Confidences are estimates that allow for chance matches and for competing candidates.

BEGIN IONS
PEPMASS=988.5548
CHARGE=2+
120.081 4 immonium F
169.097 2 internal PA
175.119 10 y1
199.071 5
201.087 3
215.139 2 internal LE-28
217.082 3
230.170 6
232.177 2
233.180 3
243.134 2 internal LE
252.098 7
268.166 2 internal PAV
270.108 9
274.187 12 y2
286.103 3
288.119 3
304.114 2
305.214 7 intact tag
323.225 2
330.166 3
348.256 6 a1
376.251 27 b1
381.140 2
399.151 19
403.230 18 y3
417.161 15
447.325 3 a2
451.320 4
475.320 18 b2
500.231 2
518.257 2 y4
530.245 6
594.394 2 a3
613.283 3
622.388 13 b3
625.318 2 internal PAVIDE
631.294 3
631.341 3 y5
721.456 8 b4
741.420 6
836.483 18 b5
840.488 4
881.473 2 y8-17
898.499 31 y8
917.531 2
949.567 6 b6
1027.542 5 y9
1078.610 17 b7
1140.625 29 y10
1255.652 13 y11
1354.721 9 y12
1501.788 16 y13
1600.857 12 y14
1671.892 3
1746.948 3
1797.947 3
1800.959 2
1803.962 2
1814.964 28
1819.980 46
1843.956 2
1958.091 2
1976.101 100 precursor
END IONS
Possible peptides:
1) [TMTpro]-AVFVDLEPAVIDEVR, probability 99%
Explained intensity: 66%; Bond coverage: 12 of 14; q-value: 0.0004; Source protein: Tubulin alpha chain (LOC103065305, A0A9F2KV89); Neutral mass: 1975.095 Da; Stretches of unproven order: P8-V10

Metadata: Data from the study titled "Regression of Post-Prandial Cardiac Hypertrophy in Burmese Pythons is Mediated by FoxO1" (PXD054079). Origin (species): Python bivittatus. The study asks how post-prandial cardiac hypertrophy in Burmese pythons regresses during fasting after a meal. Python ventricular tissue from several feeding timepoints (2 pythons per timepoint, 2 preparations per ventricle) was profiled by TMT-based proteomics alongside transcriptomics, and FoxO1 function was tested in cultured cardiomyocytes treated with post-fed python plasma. Recorded for this sample: material: heart ventricle tissue; mixed: pooled feeding timepoints (TMT multiplex). Digestion protease: trypsin. Instrument for these spectra: Q Exactive HF-X. Fragment m/z values are singly charged equivalents where a charge could be assigned, and as recorded otherwise.